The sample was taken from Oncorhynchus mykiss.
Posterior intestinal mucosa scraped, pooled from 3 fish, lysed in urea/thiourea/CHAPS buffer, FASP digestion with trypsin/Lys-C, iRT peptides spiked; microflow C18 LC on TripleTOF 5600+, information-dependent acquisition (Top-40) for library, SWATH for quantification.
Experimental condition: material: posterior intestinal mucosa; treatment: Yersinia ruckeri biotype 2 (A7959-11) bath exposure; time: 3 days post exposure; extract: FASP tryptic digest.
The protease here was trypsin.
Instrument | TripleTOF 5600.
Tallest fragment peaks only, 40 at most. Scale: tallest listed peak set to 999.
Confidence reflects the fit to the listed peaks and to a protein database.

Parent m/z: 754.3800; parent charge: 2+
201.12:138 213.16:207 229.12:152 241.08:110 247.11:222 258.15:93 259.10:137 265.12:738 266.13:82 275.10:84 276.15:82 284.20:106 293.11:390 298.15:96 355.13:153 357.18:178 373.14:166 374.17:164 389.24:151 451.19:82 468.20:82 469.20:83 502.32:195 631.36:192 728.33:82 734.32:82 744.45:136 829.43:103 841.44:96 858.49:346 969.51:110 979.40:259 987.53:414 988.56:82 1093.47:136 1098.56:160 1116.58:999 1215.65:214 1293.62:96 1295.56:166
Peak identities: 276.15 y2, 389.24 y3, 502.32 y4, 744.45 y6, 858.49 y7, 987.53 y8, 1116.58 y9, 1215.65 y10, 293.11 b2, 258.15 y2-H2O, 275.10 b2-H2O, 374.17 b3-H2O, 265.12 a2, 201.12 internal VE-CO, 229.12 internal VE, 357.18 internal ENL
Peptide call: EYVEENLELLEK
Estimated confidence: 99%
Other candidates: -
Theoretical neutral mass: 1506.7454 Da | Explained intensity: 59% | Backbone bonds with an ion: 8 of 11 | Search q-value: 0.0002 | Observed mass: 1506.745 Da | Stretches of unproven order: E1-Y2, L7-E8, E11-K12